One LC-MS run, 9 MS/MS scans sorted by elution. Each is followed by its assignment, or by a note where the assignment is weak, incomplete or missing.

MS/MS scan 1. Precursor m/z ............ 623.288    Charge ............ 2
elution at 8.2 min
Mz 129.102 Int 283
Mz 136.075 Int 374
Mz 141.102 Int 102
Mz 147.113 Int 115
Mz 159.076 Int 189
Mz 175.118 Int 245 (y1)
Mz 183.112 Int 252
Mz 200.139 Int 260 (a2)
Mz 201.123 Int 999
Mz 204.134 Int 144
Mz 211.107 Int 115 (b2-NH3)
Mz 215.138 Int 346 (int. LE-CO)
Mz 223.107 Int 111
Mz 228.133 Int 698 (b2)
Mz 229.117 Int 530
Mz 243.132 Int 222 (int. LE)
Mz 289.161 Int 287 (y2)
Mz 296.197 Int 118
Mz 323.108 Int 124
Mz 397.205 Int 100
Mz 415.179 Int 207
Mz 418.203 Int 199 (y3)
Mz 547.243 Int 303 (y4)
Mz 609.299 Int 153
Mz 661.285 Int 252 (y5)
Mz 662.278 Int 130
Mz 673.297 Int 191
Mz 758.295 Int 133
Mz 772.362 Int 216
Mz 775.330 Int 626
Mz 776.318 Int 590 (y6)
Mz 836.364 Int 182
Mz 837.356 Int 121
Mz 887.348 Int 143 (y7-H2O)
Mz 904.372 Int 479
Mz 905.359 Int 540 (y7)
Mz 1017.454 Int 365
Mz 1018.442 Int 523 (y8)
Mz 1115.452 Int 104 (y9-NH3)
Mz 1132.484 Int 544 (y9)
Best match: INLEN[+0.9840]NEENR
Assignment confidence: 40%
Runners-up: IN[+0.9840]LENNEENR (confidence 25%); INLENN[+0.9840]EENR (confidence 25%)
The fragments leave the site open.
Protein: Fructose-bisphosphate aldolase (fba, Q86A67)

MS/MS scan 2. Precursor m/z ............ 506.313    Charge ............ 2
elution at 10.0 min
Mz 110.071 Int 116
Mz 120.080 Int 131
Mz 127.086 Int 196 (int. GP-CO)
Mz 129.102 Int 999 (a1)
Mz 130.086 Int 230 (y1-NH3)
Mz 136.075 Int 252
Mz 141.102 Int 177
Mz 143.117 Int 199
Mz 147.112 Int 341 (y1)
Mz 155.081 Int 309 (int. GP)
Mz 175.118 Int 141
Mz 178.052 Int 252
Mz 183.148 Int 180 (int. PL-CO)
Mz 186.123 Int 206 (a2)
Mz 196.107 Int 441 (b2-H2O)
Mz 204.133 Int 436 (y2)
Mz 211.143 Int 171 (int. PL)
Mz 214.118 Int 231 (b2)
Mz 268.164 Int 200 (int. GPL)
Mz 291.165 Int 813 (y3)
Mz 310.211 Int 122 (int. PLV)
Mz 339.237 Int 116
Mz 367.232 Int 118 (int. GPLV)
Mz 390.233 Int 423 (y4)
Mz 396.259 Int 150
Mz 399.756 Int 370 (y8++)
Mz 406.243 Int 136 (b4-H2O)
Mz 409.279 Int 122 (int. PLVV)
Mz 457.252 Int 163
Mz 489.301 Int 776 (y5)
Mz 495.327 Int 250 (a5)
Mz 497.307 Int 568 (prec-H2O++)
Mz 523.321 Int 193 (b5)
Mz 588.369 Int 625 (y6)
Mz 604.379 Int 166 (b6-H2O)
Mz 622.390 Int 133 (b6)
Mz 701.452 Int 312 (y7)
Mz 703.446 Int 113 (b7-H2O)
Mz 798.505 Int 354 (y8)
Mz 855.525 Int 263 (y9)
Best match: [+27.9949]-KGPLVVVSGK
Assignment confidence: 90%
Calculated monoisotopic mass: 1010.6124 Da
Matched intensity: 85%
Protein: Large ribosomal subunit protein uL4 (rpl4, Q54Z69)

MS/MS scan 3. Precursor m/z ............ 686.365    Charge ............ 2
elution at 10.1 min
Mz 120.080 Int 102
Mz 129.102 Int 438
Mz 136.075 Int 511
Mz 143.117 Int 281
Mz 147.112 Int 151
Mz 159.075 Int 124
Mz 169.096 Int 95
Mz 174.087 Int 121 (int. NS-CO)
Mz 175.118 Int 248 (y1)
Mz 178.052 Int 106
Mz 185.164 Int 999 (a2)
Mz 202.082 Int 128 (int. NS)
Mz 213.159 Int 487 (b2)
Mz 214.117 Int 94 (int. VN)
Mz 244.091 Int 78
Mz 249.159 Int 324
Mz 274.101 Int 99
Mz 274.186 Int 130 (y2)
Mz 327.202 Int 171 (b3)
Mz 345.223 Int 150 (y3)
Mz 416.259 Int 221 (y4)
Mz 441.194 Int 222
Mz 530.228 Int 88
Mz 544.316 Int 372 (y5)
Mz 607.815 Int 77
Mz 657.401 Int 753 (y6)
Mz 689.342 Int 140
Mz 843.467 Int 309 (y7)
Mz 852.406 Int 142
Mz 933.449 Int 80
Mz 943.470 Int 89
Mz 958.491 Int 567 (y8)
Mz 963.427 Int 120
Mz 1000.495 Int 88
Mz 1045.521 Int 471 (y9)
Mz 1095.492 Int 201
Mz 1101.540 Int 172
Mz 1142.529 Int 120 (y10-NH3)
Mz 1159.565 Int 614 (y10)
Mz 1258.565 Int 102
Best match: LVNSDE[+57.0215]IQAAVR
Assignment confidence: 75%

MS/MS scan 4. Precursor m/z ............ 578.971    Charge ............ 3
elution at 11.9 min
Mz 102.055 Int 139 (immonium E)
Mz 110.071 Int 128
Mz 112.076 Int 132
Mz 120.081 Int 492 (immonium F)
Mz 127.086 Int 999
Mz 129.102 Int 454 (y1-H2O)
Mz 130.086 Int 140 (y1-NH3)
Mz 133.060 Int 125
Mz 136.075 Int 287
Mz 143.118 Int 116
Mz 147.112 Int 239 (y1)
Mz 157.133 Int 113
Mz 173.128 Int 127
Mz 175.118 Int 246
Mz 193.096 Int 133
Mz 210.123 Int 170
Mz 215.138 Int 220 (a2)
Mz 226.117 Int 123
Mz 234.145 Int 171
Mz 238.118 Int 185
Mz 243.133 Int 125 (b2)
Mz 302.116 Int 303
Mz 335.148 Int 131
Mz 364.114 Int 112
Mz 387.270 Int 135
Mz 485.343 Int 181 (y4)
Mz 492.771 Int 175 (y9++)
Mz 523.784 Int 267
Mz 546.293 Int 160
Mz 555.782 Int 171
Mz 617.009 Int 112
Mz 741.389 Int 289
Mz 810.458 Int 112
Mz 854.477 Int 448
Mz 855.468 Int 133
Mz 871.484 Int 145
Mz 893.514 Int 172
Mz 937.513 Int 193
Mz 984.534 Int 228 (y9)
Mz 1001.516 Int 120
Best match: LEM[+15.9949]IFTPSQ[+0.9840]GEPIKK
Assignment confidence: 60%

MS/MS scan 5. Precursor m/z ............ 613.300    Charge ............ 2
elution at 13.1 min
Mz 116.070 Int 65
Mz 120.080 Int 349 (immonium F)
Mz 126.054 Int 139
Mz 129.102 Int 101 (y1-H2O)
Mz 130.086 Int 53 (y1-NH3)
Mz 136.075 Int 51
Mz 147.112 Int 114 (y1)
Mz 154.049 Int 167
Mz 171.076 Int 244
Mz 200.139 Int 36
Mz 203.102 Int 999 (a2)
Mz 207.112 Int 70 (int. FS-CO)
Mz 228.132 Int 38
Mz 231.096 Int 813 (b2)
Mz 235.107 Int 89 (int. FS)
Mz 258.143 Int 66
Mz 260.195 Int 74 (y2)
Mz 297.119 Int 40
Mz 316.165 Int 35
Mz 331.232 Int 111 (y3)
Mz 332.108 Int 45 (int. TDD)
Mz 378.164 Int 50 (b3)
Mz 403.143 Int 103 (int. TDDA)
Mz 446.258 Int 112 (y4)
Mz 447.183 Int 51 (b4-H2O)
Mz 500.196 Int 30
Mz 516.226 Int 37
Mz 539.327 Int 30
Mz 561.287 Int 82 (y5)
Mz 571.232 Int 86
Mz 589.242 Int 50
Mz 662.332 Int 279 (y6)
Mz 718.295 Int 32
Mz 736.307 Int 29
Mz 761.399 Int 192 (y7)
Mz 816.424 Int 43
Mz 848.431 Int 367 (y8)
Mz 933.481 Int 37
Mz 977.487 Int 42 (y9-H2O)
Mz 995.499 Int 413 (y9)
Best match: SE[+14.0157]FSVTDDAIK
Assignment confidence: 90%
Calculated monoisotopic mass: 1224.5874 Da
Matched intensity: 78%
Protein: Proliferation-associated protein A (prlA, Q1ZXG4)

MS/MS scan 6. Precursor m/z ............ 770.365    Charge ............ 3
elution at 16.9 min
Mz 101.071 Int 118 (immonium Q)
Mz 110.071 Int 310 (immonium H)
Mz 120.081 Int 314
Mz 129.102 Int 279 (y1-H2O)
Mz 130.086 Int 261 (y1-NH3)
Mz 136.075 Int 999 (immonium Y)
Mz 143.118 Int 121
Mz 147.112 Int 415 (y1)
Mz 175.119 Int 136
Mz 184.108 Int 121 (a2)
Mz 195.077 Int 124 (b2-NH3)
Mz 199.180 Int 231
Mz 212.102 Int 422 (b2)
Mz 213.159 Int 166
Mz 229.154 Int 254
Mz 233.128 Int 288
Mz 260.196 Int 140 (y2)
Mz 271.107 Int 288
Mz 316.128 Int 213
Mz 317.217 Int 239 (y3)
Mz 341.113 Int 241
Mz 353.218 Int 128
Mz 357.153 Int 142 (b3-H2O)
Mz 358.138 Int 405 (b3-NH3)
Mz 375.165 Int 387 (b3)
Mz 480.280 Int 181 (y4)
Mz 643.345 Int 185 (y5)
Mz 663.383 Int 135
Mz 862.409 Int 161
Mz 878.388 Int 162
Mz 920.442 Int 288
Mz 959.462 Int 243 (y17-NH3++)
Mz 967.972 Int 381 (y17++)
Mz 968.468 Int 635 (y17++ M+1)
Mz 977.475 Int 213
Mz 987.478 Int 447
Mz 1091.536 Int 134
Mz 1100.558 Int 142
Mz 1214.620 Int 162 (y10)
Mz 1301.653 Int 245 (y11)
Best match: NPYPNVDAHSGC[+57.0215]LLQYYGLK
Assignment confidence: 90%
Calculated monoisotopic mass: 2308.0947 Da
Matched intensity: 61%
Protein: Citrate synthase, mitochondrial (cs, Q553V1)

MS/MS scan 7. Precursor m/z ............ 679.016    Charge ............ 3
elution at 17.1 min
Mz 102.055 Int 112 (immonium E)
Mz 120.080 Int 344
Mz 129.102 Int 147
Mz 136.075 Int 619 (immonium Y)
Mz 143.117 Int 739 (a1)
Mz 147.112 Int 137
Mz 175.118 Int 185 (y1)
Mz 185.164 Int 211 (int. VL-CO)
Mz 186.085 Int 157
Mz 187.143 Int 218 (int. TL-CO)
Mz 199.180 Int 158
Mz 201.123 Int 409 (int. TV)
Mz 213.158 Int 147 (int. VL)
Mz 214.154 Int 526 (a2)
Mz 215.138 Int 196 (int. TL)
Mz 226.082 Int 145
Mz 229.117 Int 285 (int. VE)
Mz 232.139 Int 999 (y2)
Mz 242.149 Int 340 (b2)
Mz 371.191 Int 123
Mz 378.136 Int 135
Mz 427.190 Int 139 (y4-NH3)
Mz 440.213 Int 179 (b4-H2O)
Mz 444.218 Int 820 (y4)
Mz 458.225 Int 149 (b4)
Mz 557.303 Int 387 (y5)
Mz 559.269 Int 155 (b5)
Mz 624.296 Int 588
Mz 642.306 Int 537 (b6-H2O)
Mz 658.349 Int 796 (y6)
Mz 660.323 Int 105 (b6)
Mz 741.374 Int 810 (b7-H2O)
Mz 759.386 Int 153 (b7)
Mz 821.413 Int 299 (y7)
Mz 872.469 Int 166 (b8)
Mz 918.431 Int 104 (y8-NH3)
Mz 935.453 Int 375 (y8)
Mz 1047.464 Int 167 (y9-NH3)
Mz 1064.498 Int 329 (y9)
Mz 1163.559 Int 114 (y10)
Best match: [+57.0215]-LASETTVLVENYTLPDGR
Assignment confidence: 70%

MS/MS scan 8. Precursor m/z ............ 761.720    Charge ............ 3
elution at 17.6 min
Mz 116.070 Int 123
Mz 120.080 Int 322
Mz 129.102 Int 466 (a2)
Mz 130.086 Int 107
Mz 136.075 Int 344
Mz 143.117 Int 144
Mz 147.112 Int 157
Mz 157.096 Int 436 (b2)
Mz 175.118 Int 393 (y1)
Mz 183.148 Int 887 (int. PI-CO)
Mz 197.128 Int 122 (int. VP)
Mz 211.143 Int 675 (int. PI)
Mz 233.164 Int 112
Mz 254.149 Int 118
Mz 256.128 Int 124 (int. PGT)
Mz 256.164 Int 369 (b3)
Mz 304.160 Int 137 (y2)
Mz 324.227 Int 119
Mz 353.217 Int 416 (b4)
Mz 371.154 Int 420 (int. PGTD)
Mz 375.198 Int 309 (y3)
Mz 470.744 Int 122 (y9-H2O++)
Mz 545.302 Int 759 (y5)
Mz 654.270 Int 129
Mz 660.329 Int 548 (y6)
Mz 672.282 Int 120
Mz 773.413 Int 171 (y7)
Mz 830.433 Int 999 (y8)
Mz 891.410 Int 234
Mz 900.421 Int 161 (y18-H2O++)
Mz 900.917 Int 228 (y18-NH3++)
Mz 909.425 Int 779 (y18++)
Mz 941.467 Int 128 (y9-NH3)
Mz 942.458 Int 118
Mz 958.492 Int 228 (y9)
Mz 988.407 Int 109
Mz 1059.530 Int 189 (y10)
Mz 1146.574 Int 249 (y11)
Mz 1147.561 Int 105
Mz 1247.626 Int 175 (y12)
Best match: GVVPIPGTDGE[+14.0157]TSTQGLDGLAER
Assignment confidence: 80%

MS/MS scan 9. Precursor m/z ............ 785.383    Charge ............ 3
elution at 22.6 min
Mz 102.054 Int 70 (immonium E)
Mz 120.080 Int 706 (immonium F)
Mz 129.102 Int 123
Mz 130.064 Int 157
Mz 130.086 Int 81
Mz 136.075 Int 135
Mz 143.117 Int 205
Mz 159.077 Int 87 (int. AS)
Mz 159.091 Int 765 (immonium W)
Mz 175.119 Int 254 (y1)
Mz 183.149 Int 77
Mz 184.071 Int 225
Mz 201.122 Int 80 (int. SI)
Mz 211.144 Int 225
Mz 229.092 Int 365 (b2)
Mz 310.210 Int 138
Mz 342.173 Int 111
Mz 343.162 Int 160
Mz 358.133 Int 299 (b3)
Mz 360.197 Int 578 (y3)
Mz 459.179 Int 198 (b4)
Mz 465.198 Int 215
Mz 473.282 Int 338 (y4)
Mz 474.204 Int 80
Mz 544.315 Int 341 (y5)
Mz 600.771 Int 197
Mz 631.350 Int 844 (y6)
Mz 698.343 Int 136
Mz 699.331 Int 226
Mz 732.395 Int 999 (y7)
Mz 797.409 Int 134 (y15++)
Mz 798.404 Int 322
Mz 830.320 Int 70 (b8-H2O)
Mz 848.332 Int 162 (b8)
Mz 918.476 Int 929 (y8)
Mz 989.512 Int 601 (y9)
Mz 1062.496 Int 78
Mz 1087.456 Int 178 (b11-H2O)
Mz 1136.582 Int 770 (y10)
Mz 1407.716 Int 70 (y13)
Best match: [+57.0215]-GNETSTNSVASIFAWTSALGQR
Assignment confidence: 70%

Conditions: Species listed for the study: Dictyostelium discoideum and Salmonella enterica subsp. enterica serovar Typhimurium str. 14028S. Conditions of this sample: fraction: gel slice 6. Proteolytic enzyme: trypsin. Spectra from Q Exactive, fragmentation method HCD.